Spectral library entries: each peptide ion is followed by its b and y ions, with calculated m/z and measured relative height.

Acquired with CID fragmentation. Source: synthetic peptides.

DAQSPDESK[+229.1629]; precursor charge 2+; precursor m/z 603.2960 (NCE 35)
<pre>
187.0713, 20 b2;
315.1299, 130 b3;
376.2757, 220 y1;
402.1619, 569 b4;
446.2347, 220 y6++;
463.3078, 240 y2;
499.2147, 10 b5;
510.2640, 330 y7++;
545.7825, 40 y8++;
592.3503, 70 y3;
614.2416, 10 b6;
707.3773, 40 y4;
743.2842, 110 b7;
804.4301, 999 y5;
830.3163, 90 b8;
891.4621, 539 y6
</pre>

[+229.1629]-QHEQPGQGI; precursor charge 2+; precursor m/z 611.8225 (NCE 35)
<pre>
317.1819, 10 y3;
358.2288, 30 b1;
376.6981, 40 b4++;
425.2245, 30 b5++;
453.7352, 90 b6++;
471.2562, 609 y5;
495.2877, 60 b2;
517.7645, 390 b7++;
546.2752, 230 b8++;
599.3148, 30 y6;
624.3303, 100 b3;
752.3889, 999 b4;
849.4417, 10 b5;
906.4631, 40 b6
</pre>

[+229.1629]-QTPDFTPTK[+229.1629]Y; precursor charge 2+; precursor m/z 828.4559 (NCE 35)
<pre>
358.2288, 320 b1;
459.2765, 350 b2;
539.3391, 80 y2;
550.7949, 70 y7++;
556.3292, 20 b3;
599.3213, 20 y8++;
640.3867, 30 y3;
649.8452, 10 y9++;
671.3562, 789 b4;
737.4395, 999 y4;
818.4246, 60 b5;
838.4872, 150 y5;
919.4723, 290 b6;
985.5556, 819 y6;
1016.5250, 50 b7;
1100.5825, 60 y7;
1117.5728, 50 b8;
1197.6353, 779 y8;
1298.6830, 260 y9
</pre>

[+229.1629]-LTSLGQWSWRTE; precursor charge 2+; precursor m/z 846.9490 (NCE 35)
<pre>
343.2543, 60 b1;
405.2092, 50 y3;
444.3019, 140 b2;
496.7329, 40 y7++;
531.3340, 330 b3;
581.7856, 20 y9++;
591.2885, 110 y4;
625.3016, 20 y10++;
644.4180, 280 b4;
675.8255, 20 y11++;
678.3206, 220 y5;
701.4395, 220 b5;
722.8986, 999 b10++;
773.4224, 559 b11++;
829.4981, 619 b6;
864.3999, 190 y6;
992.4584, 100 y7;
1015.5774, 330 b7;
1049.4799, 569 y8;
1102.6094, 280 b8;
1162.5640, 290 y9;
1249.5961, 30 y10;
1288.6887, 60 b9;
1350.6437, 50 y11;
1444.7898, 10 b10
</pre>

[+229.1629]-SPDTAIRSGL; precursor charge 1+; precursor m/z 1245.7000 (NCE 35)
<pre>
432.2565, 20 y4;
529.2819, 80 b3;
545.3406, 10 y5;
616.3777, 40 y6;
630.3297, 20 b4;
701.3668, 70 b5;
717.4254, 999 y7;
814.4508, 80 b6;
832.4523, 20 y8;
929.5051, 90 y9;
970.5519, 130 b7;
1057.5840, 30 b8;
1114.6053, 60 b9
</pre>

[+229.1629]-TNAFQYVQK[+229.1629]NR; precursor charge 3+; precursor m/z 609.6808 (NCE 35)
<pre>
289.1619, 34 y2;
323.7135, 69 y3++;
331.2179, 103 b1;
387.7428, 69 y4++;
437.2770, 69 y5++;
445.2608, 138 b2;
516.2979, 586 b3;
518.8087, 138 y6++;
582.8380, 207 y7++;
646.4198, 103 y3;
656.3722, 172 y8++;
663.3663, 276 b4;
691.8907, 172 y9++;
748.9122, 551 y10++;
769.9402, 310 b9++;
774.4783, 207 y4;
791.4249, 655 b5;
826.9617, 999 b10++;
873.5468, 103 y5;
954.4882, 207 b6;
1036.6101, 103 y6;
1053.5566, 69 b7;
1164.6687, 34 y7
</pre>

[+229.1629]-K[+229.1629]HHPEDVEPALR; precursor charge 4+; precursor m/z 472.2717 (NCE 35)
<pre>
175.1190, 30 y1;
228.6501, 90 y4++;
288.2030, 30 y2;
320.2044, 10 b4+++;
342.7056, 20 y6++;
359.2401, 40 y3;
362.7471, 270 b2++;
363.2186, 130 b5+++;
401.5609, 759 b6+++;
431.2766, 999 b3++;
434.5837, 220 b7+++;
456.2929, 579 y4;
477.5979, 30 b8+++;
509.9489, 40 b9+++;
513.2667, 719 y9++;
544.3243, 40 b5++;
571.3226, 20 b11+++;
581.7962, 10 y10++;
585.3355, 120 y5;
587.4281, 20 b1;
601.8378, 250 b6++;
651.3719, 170 b7++;
684.4039, 60 y6;
715.8932, 170 b8++;
724.4870, 20 b2;
799.4308, 180 y7;
799.9382, 90 b10++;
928.4734, 30 y8
</pre>

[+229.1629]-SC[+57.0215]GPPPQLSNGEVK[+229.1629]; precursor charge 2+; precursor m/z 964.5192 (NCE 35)
<pre>
317.2022, 120 b1;
376.2757, 789 y1;
475.3441, 609 y2;
477.2329, 460 b2;
488.2873, 30 y7++;
534.2543, 709 b3;
552.3165, 30 y8++;
600.8429, 70 y9++;
604.3867, 130 y3;
631.3071, 400 b4;
649.3693, 340 y10++;
661.4082, 380 y4;
697.8957, 490 y11++;
726.4064, 50 y12++;
728.3599, 190 b5;
775.4511, 480 y5;
806.4218, 70 y13++;
825.4127, 70 b6;
862.4832, 999 y6;
953.4712, 390 b7;
975.5672, 330 y7;
1066.5553, 539 b8;
1103.6259, 110 y8;
1153.5873, 310 b9;
1200.6786, 609 y9;
1267.6302, 340 b10;
1297.7313, 729 y10;
1324.6517, 120 b11;
1394.7841, 739 y11;
1451.8055, 390 y12;
1453.6943, 539 b12;
1552.7627, 549 b13;
1611.8362, 110 y13
</pre>

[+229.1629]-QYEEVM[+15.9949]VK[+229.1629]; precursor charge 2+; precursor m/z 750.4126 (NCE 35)
<pre>
376.2757, 999 y1;
650.3347, 999 b3;
721.4479, 500 y4;
779.3773, 500 b4;
850.4905, 500 y5;
878.4457, 500 b5
</pre>

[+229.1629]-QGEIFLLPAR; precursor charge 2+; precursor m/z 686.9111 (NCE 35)
<pre>
343.2088, 290 y3;
358.2288, 300 b1;
415.2502, 100 b2;
456.2929, 190 y4;
544.2928, 649 b3;
569.3770, 140 y5;
657.3769, 350 b4;
716.4454, 250 y6;
804.4453, 420 b5;
829.5294, 519 y7;
917.5294, 789 b6;
958.5720, 70 y8;
1015.5935, 689 y9;
1030.6134, 999 b7;
1127.6663, 40 b8;
1198.7034, 190 b9
</pre>

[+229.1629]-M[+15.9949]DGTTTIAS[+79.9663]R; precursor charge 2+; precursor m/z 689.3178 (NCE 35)
<pre>
314.1467, 20 y5++;
342.1173, 70 y2;
377.2056, 80 b1;
413.1544, 30 y3;
415.1944, 20 y7++;
443.7051, 30 y8++;
492.2325, 450 b2;
501.2186, 999 y9++;
526.2385, 70 y4;
549.2540, 70 b3;
627.2862, 260 y5;
650.3017, 220 b4;
728.3339, 50 y6;
751.3494, 50 b5;
829.3815, 10 y7;
852.3970, 100 b6;
886.4030, 330 y8;
965.4811, 120 b7;
1001.4299, 60 y9;
1036.5182, 70 b8;
1203.5166, 40 b9
</pre>

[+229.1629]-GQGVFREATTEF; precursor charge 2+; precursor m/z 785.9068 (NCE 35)
<pre>
287.1917, 50 b1;
396.1765, 10 y3;
415.2502, 60 b2;
437.7585, 110 b6++;
472.2717, 90 b3;
497.2242, 10 y4;
500.7404, 20 y8++;
502.2798, 110 b7++;
537.7983, 60 b8++;
550.2745, 10 y9++;
568.2613, 20 y5;
571.3401, 200 b4;
578.7853, 90 y10++;
588.3221, 90 b9++;
638.8460, 220 b10++;
642.8146, 50 y11++;
697.3039, 110 y6;
703.3673, 999 b11++;
718.4086, 140 b5;
853.4050, 60 y7;
874.5096, 30 b6;
1000.4734, 90 y8;
1003.5522, 30 b7;
1074.5894, 30 b8;
1099.5419, 60 y9;
1156.5634, 90 y10;
1175.6371, 30 b9;
1276.6847, 20 b10;
1284.6219, 20 y11
</pre>

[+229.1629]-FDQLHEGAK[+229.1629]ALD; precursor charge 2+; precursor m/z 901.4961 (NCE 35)
<pre>
377.2386, 90 b1;
492.2656, 879 b2;
500.2585, 20 b6++;
528.7692, 40 b7++;
535.2956, 20 y8++;
564.2878, 20 b8++;
620.3242, 430 b3;
655.8669, 30 y10++;
675.4238, 180 y4;
713.3804, 70 y11++;
733.4082, 460 b4;
742.9167, 999 b9++;
746.4610, 100 y5;
778.4353, 789 b10++;
803.4824, 689 y6;
834.9773, 869 b11++;
870.4671, 450 b5;
932.5250, 340 y7;
999.5097, 529 b6;
1056.5311, 110 b7;
1069.5840, 539 y8;
1127.5682, 170 b8;
1182.6680, 190 y9;
1310.7266, 330 y10;
1425.7535, 110 y11;
1484.8262, 10 b9;
1555.8633, 10 b10
</pre>